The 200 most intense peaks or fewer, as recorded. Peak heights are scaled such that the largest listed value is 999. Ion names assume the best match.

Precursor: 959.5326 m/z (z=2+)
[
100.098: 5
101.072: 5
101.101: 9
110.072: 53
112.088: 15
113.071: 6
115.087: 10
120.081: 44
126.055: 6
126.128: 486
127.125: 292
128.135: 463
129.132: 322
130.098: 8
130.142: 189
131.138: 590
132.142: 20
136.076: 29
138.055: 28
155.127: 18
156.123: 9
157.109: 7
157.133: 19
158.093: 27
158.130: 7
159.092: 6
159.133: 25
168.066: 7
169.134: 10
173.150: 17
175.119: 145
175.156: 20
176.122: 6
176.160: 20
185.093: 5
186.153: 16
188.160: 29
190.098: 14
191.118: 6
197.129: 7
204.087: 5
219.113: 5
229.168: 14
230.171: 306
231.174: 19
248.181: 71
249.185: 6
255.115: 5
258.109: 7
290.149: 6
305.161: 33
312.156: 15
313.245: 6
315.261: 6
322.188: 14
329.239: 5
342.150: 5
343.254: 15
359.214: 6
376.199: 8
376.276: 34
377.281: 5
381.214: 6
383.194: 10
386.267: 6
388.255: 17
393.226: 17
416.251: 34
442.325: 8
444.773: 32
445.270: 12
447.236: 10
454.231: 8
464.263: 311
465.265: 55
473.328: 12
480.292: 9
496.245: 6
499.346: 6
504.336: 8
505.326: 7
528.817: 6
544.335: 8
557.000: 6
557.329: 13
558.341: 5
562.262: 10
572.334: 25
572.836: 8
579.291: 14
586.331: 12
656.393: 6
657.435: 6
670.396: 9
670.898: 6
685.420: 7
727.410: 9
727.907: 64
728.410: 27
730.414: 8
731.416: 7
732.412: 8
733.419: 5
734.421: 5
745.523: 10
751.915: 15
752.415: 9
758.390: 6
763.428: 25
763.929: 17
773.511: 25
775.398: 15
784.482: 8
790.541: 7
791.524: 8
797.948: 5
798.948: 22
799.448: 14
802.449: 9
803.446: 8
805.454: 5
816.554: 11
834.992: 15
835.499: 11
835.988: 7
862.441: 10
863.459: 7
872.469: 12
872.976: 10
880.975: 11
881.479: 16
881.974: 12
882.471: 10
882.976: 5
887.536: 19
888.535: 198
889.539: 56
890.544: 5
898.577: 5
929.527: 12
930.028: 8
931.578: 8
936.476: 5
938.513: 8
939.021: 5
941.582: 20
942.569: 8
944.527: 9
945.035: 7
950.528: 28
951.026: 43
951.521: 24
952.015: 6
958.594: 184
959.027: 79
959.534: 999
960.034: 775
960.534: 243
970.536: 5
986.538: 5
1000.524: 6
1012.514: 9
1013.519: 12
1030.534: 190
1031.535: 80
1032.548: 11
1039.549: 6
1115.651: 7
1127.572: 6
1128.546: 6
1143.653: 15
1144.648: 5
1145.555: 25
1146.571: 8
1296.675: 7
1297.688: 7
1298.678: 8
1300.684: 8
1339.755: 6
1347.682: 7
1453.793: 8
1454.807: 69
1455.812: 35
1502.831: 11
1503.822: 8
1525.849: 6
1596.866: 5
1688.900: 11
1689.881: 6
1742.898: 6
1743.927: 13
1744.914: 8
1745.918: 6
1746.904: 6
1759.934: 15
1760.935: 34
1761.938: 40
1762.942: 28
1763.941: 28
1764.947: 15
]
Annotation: 175.12 = y1, 322.19 = y2, 393.23 = y3, 464.26 = y4, 579.29 = y5, 862.44 = y8, 1030.53 = y10, 1145.56 = y11, 1502.83 = y12, 751.92 = y12²⁺, 416.25 = b1, 773.51 = b2, 888.54 = b3, 1143.65 = b6, 572.33 = b6²⁺, 670.40 = b8²⁺, 1454.81 = b9, 727.91 = b9²⁺, 1525.85 = b10, 763.43 = b10²⁺, 1596.87 = b11, 798.95 = b11²⁺, 872.47 = b12²⁺, 157.11 = y1-H2O, 158.09 = y1-NH3, 305.16 = y2-NH3, 376.20 = y3-NH3, 447.24 = y4-NH3, 562.26 = y5-NH3, 758.39 = y7-NH3, 1012.51 = y10-H2O, 1013.52 = y10-NH3, 1128.55 = y11-NH3, 388.26 = a1, 745.52 = a2, 950.53 = p-H2O²⁺, 951.03 = p-NH3²⁺, 959.53 = p²⁺, 169.13 = int PV-CO, 185.09 = int PS, 191.12 = int AF-CO, 197.13 = int PV, 219.11 = int AF, 258.11 = int DAA, 290.15 = int AAF, 312.16 = int PVD, 381.21 = int PSPV, 383.19 = int PVDA, 454.23 = int PVDAA, 496.25 = int PSPVD, 112.09 = Imm-R-NH3, 120.08 = Imm-F, 159.09 = Imm-W, 230.17 = tag ion, 126.13 = tag reporter, 127.13 = tag reporter, 128.14 = tag reporter, 129.13 = tag reporter, 130.14 = tag reporter, 131.14 = tag reporter, 132.14 = tag reporter iso1, 176.12 = y1 iso1, 231.17 = tag ion iso1, 465.27 = y4 iso1, 572.84 = b6²⁺ iso1, 670.90 = b8²⁺ iso1, 728.41 = b9²⁺ iso1, 752.42 = y12²⁺ iso1, 763.93 = b10²⁺ iso1, 799.45 = b11²⁺ iso1, 872.98 = b12²⁺ iso1, 889.54 = b3 iso1, 890.54 = b3 iso2, 951.52 = p-NH3²⁺ iso1, 952.02 = p-NH3²⁺ iso2, 960.03 = p²⁺ iso1, 960.53 = p²⁺ iso2, 1031.54 = y10 iso1, 1032.55 = y10 iso2, 1144.65 = b6 iso1, 1455.81 = b9 iso1, 1503.82 = y12 iso1
Call: (tmt)-WK(tmt)DAPSPVDAAFR
Conf.: 0.99
Molecular formula: C83[13C]8H138N20[15N]2O23 | Calculated mass: 1917.0514 Da | Precursor mass error: -0.4 ppm | Backbone bonds with an ion: 10 of 12 | Neutral mass: 1917.051 Da | Order not shown by the fragments: A4-P5, P7-V8

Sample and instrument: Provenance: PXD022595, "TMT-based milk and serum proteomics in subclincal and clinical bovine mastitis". Source species: Bos taurus. Experimental condition: material: serum. The digesting enzyme was trypsin. Instrument = Q Exactive.